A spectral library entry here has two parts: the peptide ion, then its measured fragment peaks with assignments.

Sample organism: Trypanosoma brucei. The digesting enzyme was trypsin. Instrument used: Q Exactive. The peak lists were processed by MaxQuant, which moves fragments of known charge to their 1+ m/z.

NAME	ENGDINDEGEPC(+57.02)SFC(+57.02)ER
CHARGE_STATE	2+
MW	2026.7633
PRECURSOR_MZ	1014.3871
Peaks
126.055 = 3.5, 138.056 = 20.1, 168.066 = 8.0, 175.120 = 7.8 [y_1], 186.076 = 2.0, 204.087 = 11.1, 226.083 = 6.5 [b_2-H2O], 244.093 = 1.7 [b_2],
283.104 = 3.9 [b_3-H2O], 287.099 = 3.8 [int(NGD)], 304.161 = 1.7 [y_2], 352.127 = 2.9, 366.140 = 4.6, 380.121 = 2.6, 381.106 = 1.7, 398.131 = 18.2 [b_4-H2O],
399.119 = 5.0 [b_4-NH3], 416.141 = 7.6 [b_4], 464.193 = 9.5 [y_3], 483.222 = 6.1, 484.206 = 2.1, 511.213 = 3.0 [b_5-H2O], 611.261 = 6.1 [y_4], 698.295 = 7.8 [y_5],
751.786 = 6.7, 820.435 = 2.3, 855.168 = 2.0, 910.302 = 2.0, 938.356 = 1.5 [y_7-NH3], 955.377 = 100.0 [y_7], 963.549 = 2.1, 1002.258 = 5.1,
1084.407 = 3.6 [y_8], 1141.446 = 23.3 [y_9], 1143.439 = 2.7, 1270.476 = 7.9 [y_10], 1385.516 = 7.9 [y_11], 1386.495 = 1.7, 1499.560 = 9.1 [y_12], 1500.545 = 5.0
Confidence in the match: 0.99

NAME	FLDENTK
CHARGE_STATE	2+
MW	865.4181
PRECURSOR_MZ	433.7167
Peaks
102.056 = 5.2 [imm E], 110.072 = 3.8, 115.087 = 9.1, 120.081 = 100.0 [imm F], 129.103 = 24.4 [y_1-H2O], 130.087 = 4.9 [y_1-NH3], 136.076 = 13.0, 143.082 = 6.1,
147.113 = 7.4 [y_1], 173.129 = 16.7, 175.119 = 15.1, 191.118 = 5.5, 201.124 = 6.1, 217.083 = 4.4, 233.165 = 24.9 [a_2], 244.627 = 4.9,
245.077 = 4.9, 248.160 = 5.4 [y_2], 251.103 = 49.9, 258.108 = 8.3, 258.145 = 4.8, 279.098 = 21.5, 334.217 = 6.2, 345.178 = 4.2 [y_3-NH3],
352.200 = 3.0, 362.205 = 5.9 [y_3], 369.226 = 10.9, 471.222 = 3.5, 473.235 = 3.2 [y_4-H2O], 476.273 = 3.5, 488.247 = 59.3, 491.247 = 6.9 [y_4],
497.276 = 12.7, 587.313 = 11.7, 606.274 = 35.9 [y_5], 610.368 = 4.2, 667.426 = 16.3, 719.360 = 17.9 [y_6], 725.399 = 4.6, 1077.454 = 4.1
Confidence in the match: 0.99